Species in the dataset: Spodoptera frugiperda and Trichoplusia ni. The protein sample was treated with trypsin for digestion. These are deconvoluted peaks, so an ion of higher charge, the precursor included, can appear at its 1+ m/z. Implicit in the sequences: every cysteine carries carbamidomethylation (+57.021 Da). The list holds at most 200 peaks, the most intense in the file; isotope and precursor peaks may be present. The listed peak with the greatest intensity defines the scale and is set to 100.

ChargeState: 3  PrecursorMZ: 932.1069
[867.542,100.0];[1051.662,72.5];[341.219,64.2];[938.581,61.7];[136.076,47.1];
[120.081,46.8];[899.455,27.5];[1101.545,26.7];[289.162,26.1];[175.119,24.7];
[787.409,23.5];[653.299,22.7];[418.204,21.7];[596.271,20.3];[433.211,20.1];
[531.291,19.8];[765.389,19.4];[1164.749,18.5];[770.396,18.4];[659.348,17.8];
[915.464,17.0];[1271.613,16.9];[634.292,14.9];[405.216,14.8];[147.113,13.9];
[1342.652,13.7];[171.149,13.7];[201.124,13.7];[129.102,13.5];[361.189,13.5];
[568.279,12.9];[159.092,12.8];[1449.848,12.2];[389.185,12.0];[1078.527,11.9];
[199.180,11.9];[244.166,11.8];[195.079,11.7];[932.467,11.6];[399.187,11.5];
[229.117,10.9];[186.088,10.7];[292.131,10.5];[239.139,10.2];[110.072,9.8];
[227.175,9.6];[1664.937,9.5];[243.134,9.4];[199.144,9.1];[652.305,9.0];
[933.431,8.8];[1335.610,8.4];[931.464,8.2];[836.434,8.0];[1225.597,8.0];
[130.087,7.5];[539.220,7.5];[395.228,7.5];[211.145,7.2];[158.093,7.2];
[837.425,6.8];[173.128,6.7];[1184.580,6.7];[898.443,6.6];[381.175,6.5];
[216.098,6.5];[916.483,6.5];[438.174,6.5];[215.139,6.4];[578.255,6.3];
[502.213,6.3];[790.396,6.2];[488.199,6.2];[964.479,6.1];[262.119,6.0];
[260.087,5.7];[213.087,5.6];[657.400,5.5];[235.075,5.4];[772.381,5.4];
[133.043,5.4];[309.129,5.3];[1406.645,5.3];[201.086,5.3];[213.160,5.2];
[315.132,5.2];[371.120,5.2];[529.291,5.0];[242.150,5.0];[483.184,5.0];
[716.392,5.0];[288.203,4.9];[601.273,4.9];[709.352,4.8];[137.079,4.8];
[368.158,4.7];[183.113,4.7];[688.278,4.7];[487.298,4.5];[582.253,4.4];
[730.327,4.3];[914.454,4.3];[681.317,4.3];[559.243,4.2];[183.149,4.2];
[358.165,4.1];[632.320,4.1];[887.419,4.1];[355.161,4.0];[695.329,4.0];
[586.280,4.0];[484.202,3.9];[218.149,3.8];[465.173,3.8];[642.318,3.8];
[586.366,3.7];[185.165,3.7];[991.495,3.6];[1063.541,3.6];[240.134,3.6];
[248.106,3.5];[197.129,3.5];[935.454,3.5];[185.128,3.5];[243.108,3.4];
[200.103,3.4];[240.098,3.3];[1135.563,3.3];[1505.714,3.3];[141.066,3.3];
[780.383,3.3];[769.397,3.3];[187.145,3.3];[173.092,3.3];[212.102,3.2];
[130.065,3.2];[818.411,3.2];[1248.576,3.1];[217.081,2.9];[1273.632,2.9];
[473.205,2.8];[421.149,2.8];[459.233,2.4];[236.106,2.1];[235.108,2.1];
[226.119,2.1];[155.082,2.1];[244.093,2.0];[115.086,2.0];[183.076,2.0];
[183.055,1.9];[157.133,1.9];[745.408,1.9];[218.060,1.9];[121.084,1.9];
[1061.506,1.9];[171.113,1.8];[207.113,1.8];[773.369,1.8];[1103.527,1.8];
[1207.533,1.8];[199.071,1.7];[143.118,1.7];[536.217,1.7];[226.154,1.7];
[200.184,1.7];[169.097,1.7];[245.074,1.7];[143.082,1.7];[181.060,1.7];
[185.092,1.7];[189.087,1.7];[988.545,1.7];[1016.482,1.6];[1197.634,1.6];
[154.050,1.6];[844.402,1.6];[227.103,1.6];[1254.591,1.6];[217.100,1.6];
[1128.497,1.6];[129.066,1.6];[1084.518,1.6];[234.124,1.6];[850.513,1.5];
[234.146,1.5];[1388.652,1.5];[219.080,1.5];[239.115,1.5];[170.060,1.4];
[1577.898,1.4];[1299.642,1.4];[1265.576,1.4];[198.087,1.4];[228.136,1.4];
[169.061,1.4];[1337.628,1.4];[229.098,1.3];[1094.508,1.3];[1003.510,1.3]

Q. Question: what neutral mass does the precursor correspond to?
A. The value is 2793.299 Da, the product of (m/z − 1.00728) and 3.

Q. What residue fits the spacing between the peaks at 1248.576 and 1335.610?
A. They sit 87.034 apart, and that matches serine (S) (residue mass 87.032).

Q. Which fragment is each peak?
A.
175.119 y1 +R
289.162 y2 +N
418.204 y3 +E
531.291 y4 +L
659.348 y5 +Q
787.409 y6 +Q
915.464 y7 +Q
1101.545 y8 +W
1248.576 y9 +M(+15.99)
1335.610 y10 +S
1406.645 y11 +A
309.129 b3 +GNH
438.174 b4 +E
539.220 b5 +T
652.305 b6 +L
765.389 b7 +L
836.434 b8 +A
964.479 b9 +Q
1078.527 b11 +GG
1225.597 b12 +F
1388.652 b13 +Y
158.093 y1-NH3
642.318 y5-NH3
769.397 y6-H2O
898.443 y7-NH3
1084.518 y8-NH3
1184.580 y9-CH4SO
1271.613 y10-CH4SO
1342.652 y11-CH4SO
1505.714 y12-CH4SO
421.149 b4-NH3
634.292 b6-H2O
818.411 b8-H2O
1061.506 b11-NH3
243.108 internal QGG
262.119 internal GGF
368.158 internal HET
110.072 imm. H
120.081 imm. F
136.076 imm. Y
159.092 imm. W
121.084 imm. F 13C
137.079 imm. Y 13C

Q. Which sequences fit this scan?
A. GNHETLLAQGGFYASM(+15.99)WQQQLENR, 99%

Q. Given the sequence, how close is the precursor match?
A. The m/z should be 932.1049 in theory, so the error is +2.1 ppm.

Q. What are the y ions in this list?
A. y1, y2, y3, y4, y5, y6, y7, y8, y9, y10 and y11.

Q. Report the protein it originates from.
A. ATP-binding cassette sub-family B member 6 (SFRICE_007807, A0A2H1VR01, Spodoptera frugiperda), residues 789 to 812 (other genes whose proteins hold it: 1).

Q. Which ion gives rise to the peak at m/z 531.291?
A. Assignment for m/z 531.291: y4, i.e. the last 4 residues (LENR), charge 1+.